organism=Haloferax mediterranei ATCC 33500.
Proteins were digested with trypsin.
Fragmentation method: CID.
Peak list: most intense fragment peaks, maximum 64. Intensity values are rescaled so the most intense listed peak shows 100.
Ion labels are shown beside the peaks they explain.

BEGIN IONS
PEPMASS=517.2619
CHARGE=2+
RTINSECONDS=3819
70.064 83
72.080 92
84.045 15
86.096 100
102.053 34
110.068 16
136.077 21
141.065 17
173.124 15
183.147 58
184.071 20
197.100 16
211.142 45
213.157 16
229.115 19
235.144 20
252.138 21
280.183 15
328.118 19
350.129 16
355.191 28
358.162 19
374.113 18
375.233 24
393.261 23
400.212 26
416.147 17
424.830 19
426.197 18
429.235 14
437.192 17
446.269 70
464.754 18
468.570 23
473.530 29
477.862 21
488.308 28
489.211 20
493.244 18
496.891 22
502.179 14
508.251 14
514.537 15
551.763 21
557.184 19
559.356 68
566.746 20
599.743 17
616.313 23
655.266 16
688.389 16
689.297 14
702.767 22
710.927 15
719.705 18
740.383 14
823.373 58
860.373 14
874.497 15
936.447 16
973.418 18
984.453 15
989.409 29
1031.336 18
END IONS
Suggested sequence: no peptide assigned